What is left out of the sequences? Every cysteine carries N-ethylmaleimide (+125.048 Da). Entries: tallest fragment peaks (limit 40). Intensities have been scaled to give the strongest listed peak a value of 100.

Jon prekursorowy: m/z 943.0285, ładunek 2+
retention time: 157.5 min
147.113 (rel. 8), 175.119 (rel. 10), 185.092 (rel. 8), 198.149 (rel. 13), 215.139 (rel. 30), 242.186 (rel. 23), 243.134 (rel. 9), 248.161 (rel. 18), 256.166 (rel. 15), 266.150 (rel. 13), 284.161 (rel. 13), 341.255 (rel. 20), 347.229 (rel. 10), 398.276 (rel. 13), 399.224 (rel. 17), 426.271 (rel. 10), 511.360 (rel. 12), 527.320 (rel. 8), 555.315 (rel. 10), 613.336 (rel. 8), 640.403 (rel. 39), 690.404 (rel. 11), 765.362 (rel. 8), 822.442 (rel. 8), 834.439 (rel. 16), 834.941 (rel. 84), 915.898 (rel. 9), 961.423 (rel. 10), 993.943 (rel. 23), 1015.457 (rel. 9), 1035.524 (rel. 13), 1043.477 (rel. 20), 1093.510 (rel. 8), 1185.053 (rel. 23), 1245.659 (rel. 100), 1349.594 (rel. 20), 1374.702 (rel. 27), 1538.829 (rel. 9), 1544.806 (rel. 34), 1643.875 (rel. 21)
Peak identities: 147.113: y1 | 248.161: y2 | 347.229: y3 | 690.404: y6 | 1035.524: y9 | 1245.659: y11 | 1374.702: y12 | 1544.806: y14 | 1643.875: y15 | 822.442: y15++ | 242.186: b2 | 341.255: b3 | 398.276: b4 | 511.360: b5 | 640.403: b6 | 1538.829: b14 | 215.139: int(IT) | 243.134: int(LE) | 399.224: int(VGLE)
Proposed sequence: LKVGLEPITEDTLEVTK
Estimated probability: 0.99
Modifications: none
Formula: C84H145N19O29
Backbone bonds with an ion: 10 of 16
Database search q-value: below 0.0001
Organism: Drosophila melanogaster
Measured neutral mass: 1884.042 Da

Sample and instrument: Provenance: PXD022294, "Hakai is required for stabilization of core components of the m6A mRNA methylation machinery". The sample originates from Drosophila melanogaster. The sample: strain: S2R+; material: cells; genotype: control knockdown (lacZ dsRNA). The digest was prepared with trypsin. Fragmentation was carried out by HCD, with Q Exactive Plus as the instrument.